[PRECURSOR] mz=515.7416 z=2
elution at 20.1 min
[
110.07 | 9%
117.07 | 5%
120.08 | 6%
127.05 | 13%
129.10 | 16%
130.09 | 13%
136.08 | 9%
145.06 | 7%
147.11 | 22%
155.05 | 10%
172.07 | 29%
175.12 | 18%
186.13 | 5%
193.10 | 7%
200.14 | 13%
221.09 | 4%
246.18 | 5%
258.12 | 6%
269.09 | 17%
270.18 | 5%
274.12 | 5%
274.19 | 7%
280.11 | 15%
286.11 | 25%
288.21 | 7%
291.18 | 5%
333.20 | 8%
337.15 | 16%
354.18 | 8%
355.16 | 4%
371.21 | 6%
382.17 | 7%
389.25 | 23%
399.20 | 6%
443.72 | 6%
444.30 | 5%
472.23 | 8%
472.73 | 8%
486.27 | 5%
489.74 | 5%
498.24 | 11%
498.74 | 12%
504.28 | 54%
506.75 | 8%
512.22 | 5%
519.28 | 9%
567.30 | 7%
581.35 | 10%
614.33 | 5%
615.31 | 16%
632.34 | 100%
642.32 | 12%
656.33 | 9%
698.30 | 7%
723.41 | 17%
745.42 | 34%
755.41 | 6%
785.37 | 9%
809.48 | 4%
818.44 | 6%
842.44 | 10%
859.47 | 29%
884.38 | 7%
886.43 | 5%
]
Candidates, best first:
- SGTEHWWK, 99%
Elemental formula: C48H63N13O13; Calculated monoisotopic mass: 1029.4668 Da; Error: +1.8 ppm; Explained intensity: 22%; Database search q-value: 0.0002; From protein: Importin-9 (Ipo9, Q91YE6); Peptide ends: one end was not made by the enzyme
Interpreted peaks: 147.11: y1, 129.10: y1-H2O, 130.09: y1-NH3, 127.05: b2-H2O, 110.07: Imm-H, 656.33: y4, 519.28: y3, 785.37: y5, 506.75: parent-H2O++, 333.20: y2, 472.73: y7++ iso1, 472.23: y7++, 145.06: b2, 884.38: b7, 698.30: b6, 443.72: y6++, 117.07: a2, 512.22: b5, 886.43: y6

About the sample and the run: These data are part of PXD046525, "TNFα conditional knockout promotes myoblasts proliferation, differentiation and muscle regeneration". The origin of the sample is Mus musculus. Sample conditions: material: primary myoblasts; genotype: floxed control (Tnf flox); time: 2 days differentiation; extract: cytoplasmic protein fraction. The digesting enzyme was trypsin. For these measurements the instrument was Orbitrap Exploris 480 and fragmentation was done by HCD.